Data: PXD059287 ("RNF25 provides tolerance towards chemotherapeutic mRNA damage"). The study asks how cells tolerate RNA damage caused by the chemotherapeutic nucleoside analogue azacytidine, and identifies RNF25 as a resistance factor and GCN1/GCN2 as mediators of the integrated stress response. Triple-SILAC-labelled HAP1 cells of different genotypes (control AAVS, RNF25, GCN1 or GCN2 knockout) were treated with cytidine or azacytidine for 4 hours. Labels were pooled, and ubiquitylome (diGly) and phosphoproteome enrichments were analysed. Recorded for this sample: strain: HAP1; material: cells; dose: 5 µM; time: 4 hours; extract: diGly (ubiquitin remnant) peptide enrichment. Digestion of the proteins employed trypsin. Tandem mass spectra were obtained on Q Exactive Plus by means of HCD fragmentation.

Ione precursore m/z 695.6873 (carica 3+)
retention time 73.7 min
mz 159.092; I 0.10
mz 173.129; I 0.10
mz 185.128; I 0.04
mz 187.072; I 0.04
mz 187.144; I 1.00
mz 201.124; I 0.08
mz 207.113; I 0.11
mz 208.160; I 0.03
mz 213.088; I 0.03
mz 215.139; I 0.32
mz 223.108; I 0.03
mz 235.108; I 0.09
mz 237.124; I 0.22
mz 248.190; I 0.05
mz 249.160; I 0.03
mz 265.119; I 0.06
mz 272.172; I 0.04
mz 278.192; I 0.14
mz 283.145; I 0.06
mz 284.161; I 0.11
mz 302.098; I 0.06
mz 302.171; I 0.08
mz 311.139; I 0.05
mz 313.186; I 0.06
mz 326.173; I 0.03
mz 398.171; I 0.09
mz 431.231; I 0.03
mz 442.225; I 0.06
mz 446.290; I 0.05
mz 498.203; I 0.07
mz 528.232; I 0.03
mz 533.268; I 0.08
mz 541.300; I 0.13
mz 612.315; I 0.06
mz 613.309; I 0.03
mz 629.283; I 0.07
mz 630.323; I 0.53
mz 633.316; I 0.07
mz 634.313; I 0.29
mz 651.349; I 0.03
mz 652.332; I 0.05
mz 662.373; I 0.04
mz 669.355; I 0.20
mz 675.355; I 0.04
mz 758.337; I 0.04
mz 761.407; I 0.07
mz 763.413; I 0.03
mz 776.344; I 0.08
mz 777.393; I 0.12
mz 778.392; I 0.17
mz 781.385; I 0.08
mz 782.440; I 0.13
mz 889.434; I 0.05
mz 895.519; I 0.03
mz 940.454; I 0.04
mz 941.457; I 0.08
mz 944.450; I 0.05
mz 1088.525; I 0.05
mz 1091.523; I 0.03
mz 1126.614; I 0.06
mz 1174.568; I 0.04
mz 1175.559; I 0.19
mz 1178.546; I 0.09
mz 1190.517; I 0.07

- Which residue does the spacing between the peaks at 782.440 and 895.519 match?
  The difference is 113.079, which corresponds to leucine or isoleucine (L/I), residue mass 113.084.

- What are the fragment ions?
  185.128,y1
313.186,y2
326.173,y5-H2O++
442.225,y3
541.300,y4
629.283,b6
651.349,y5-H2O
652.332,y5-NH3
669.355,y5
758.337,b7-H2O
776.344,b7
782.440,y6
889.434,b8
895.519,y7
1190.517,b11

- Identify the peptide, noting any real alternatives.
  TPETAEFLGEDLLQVEQR(+10)
Reliability: firm, 99%
Close rivals: none in contention

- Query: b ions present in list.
  b6, b7, b8 and b11.

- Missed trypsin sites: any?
  The peptide contains none.

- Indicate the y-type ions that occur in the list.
  y1, y2, y3, y4, y5, y6 and y7.